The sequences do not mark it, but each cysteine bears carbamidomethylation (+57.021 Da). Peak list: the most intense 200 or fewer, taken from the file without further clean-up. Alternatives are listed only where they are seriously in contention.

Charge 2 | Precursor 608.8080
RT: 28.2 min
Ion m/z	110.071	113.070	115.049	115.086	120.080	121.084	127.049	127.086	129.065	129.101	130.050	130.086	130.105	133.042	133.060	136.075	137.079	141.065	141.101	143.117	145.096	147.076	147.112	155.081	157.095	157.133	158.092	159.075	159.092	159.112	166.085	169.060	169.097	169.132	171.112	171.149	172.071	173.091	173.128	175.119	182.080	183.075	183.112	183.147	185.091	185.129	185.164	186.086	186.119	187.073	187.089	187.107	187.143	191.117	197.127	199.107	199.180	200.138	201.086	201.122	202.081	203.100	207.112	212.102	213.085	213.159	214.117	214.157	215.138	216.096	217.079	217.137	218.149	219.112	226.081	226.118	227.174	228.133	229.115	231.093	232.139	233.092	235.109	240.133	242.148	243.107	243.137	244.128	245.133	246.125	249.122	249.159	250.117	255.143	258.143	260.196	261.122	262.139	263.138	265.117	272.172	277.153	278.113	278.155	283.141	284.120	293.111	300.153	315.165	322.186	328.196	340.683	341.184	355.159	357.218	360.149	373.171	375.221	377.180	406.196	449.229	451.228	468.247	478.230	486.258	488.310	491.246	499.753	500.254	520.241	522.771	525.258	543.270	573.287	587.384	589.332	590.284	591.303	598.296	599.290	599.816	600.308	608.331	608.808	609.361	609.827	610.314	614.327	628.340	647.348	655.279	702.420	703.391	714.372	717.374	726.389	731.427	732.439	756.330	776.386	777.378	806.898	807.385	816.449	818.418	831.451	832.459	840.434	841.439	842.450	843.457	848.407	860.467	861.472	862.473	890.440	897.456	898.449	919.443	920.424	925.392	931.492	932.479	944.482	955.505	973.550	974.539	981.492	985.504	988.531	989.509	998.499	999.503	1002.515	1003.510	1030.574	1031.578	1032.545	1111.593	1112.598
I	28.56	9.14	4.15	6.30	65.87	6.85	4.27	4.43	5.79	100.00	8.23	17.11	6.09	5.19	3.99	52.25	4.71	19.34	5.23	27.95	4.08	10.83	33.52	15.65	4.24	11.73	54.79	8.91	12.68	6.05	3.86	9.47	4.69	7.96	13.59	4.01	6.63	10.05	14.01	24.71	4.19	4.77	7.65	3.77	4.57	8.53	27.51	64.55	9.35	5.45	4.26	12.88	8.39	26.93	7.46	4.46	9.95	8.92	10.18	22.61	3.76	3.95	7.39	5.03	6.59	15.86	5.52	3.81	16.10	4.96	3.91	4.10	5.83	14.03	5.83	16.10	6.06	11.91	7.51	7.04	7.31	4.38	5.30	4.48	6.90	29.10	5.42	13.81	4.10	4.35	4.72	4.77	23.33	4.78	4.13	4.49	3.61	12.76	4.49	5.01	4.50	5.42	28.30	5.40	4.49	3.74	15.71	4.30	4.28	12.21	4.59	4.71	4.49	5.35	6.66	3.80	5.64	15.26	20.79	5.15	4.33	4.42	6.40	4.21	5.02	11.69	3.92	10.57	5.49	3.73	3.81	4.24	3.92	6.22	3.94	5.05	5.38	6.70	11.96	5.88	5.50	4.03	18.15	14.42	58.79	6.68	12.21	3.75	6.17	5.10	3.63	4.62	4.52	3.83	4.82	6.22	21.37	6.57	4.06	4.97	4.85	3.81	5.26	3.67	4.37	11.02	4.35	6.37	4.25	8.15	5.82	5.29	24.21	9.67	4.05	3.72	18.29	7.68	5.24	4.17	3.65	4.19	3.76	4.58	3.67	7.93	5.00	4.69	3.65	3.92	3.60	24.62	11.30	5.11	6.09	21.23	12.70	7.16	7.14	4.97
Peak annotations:
* 120.080 = imm(F)
* 158.092 = y1-NH3
* 191.117 = a2
* 175.119 = y1
* 998.499 = y8
* 377.180 = b4
* 897.456 = y7
* 608.808 = precursor^2
* 219.112 = b2
* 322.186 = y2
* 598.296 = y4
* 999.503 = y8 13C
* 499.753 = y8^2
* 121.084 = imm(F) 13C
* 840.434 = y6
* 573.287 = y9^2
* 726.389 = y5
* 500.254 = y8^2 13C
* 451.228 = y3
* 449.229 = y7^2
* 841.439 = y6 13C
Possible sequences:
- AFTGNKFEFR: 0.99
Mods: none
Elemental formula: C57H81N15O15
Monoisotopic mass: 1215.6037 Da
Precursor mass error: -1.8 ppm
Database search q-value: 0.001
Measured neutral mass: 1215.601 Da
Peptide ends: one end was not made by the enzyme
Residues whose order the peaks leave open: none

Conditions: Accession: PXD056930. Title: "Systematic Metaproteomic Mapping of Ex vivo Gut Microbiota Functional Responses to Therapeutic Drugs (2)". Recorded for this sample: organism: human gut metagenome; material: feces (ex vivo cultured gut microbiota). The protease here was trypsin. Recorded with HCD fragmentation (instrument: Orbitrap Exploris 480).